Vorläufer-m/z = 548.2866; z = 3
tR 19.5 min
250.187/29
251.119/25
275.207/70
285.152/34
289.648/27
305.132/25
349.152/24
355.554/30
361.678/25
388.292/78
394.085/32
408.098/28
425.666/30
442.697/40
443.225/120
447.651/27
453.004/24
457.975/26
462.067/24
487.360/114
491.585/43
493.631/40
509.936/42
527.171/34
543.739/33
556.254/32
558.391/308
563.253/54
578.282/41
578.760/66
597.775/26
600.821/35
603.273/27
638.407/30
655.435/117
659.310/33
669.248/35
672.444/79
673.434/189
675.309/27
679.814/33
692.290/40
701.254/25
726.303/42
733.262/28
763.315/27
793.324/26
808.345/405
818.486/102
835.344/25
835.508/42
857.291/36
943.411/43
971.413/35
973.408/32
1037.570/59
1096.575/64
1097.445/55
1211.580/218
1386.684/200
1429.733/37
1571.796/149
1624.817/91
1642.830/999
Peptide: AK[+57.0215]ADYSDYNAVIKK
Chance of being right: 50%
Alternative assignments: [+57.0215]-AKADYSDYNAVIKK (confidence 35%); anything else (confidence 15%)
Localization is not certain.
Taxon: Flavobacterium johnsoniae
Precursor neutral mass: 1641.838 Da
Assigned peaks for the leading candidate: {"y2": 275.207, "int. YNA": 349.152, "y3": 388.292, "b4": 443.225, "y4": 487.360, "y5": 558.391, "b10++": 578.760, "y10++": 600.821, "y6": 672.444, "b6-H2O": 675.309, "b7": 808.345, "y7-NH3": 818.486, "y7": 835.508, "a8": 943.411, "b8": 971.413, "y9": 1037.570, "y12": 1386.684, "y13": 1571.796}

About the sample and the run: The sample material stems from Flavobacterium johnsoniae. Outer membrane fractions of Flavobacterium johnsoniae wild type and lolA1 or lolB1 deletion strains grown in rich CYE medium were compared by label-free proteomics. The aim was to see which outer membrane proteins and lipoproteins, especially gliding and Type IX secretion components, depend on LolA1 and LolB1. Proteolytic enzyme: trypsin. Mass spectrometer: timsTOF Pro.